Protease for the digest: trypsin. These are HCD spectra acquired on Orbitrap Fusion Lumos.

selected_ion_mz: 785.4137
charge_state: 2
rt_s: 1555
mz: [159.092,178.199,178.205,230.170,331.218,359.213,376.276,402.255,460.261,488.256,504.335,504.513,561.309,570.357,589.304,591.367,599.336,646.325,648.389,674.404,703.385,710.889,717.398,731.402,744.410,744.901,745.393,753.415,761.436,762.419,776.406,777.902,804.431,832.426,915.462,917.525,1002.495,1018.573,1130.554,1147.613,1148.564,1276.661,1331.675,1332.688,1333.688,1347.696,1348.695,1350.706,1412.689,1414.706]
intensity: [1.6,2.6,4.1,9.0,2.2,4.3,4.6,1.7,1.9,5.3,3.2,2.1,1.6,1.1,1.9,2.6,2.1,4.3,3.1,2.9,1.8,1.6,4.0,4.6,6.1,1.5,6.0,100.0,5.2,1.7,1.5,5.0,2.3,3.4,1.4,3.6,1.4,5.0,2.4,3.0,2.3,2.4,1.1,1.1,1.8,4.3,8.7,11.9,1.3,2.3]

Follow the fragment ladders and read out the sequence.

The neutral mass is 1568.813 Da for the 2+ precursor at m/z 785.4137.

In the y series, reading runs from the C-terminus and begins at water plus a proton (19.018):
y1 376.276: +357.258 = K(+229.16)
y2 504.335: +128.059 = Q
y3 591.367: +87.032 = S
MH+ minus the last y ion: 978.45 = a stretch of undetermined residues

For the b series, read from the N-terminus and start from a proton (1.007):
b1 359.213: +358.206 = E with the terminal +229.16
b2 488.256: +129.043 = E
b3 589.304: +101.048 = T
b4 646.325: +57.021 = G
b5 745.393: +99.068 = V
b6 832.426: +87.033 = S

Across the two ladders, b 832.426 to the complement of y 591.367: 147.03 = M(+15.99)

With a calculated mass of 1568.812 Da, (tmt)-EETGVSM(ox)SQK(tmt) is the matched peptide.

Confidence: confident
Peak assignments: 230.170 -> intact tag, 331.218 -> a1, 359.213 -> b1, 376.276 -> y1, 460.261 -> a2, 488.256 -> b2, 504.335 -> y2, 561.309 -> a3, 589.304 -> b3, 591.367 -> y3, 646.325 -> b4, 674.404 -> y4-CH4SO, 717.398 -> a5, 745.393 -> b5, 753.415 -> p-CH4SO^2, 761.436 -> y5-CH4SO, 776.406 -> p-H2O^2, 804.431 -> a6, 832.426 -> b6, 915.462 -> b7-CH4SO, 917.525 -> y7-CH4SO, 1002.495 -> b8-CH4SO, 1018.573 -> y8-CH4SO, 1130.554 -> b9-CH4SO, 1147.613 -> y9-CH4SO